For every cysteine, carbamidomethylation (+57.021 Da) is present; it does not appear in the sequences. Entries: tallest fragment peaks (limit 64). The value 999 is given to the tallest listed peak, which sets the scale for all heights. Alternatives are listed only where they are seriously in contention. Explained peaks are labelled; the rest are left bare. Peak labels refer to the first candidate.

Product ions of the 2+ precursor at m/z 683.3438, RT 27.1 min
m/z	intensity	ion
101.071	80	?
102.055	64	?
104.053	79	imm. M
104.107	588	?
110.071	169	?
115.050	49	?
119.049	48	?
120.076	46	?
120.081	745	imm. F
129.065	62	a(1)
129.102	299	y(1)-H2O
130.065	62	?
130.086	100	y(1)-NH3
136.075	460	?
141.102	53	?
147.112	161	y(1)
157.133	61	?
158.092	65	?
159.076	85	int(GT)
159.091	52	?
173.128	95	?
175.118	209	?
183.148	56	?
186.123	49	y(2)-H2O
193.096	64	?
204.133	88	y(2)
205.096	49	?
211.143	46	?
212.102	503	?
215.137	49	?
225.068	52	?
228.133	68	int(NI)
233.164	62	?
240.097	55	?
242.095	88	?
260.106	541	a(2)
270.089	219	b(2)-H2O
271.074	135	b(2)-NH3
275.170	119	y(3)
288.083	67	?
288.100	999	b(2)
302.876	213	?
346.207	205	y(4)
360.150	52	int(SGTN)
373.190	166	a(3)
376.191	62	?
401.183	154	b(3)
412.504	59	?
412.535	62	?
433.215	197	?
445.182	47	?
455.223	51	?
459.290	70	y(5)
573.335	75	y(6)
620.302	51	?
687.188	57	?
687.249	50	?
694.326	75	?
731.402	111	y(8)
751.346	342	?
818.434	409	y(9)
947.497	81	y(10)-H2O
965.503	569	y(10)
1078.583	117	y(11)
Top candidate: [+42.0106]-NMLFSGTNIAAGK [uncertain]
Observed mass: 1364.673 Da

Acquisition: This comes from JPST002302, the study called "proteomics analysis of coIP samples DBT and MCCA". The sample is from Mus musculus. The sample: treatment: anti-MCCA antibody pull-down. For digestion, trypsin was used. Mass spectrometer Q Exactive, fragmentation HCD.